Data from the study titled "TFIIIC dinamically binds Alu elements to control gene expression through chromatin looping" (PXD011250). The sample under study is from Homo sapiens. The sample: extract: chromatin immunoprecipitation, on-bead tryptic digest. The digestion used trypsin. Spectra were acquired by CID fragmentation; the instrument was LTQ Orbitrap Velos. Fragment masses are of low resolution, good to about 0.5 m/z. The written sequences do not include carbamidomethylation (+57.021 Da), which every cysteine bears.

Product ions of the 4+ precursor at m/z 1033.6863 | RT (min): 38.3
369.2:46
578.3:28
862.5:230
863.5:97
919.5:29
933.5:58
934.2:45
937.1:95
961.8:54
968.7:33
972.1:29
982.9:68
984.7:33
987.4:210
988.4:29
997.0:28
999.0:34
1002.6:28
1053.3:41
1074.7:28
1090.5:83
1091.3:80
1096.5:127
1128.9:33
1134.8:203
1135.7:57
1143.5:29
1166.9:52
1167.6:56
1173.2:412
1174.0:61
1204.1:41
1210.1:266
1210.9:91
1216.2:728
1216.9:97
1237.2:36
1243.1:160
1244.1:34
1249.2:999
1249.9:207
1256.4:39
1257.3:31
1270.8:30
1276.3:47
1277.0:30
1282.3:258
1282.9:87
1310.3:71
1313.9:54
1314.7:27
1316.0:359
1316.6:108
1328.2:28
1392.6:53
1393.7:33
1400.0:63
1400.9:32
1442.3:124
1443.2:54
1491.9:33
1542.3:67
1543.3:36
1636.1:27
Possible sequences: {"SVTVVEDDEDEDGDDLLHHHHGSHCSSSGDPAEYN[Deamidated]LR": 0.25, "SVTVVEDDEDEDGDDLLHHHHGSHCSSSGDPAEYNLR picked at isotope +1": 0.20, "something else": 0.55}
Annotated peaks under the best match:
b4-H2O: 369.2
b30^3 or y29-H2O^3: 1090.5
y29^3: 1096.5
y20-H2O^2 or y30^3: 1134.8
y20^2: 1143.5
y31^3: 1173.2
y32^3: 1216.2
y33^3: 1249.2
y34^3 or b35^3: 1282.3
y35^3: 1316.0
y25^2: 1400.0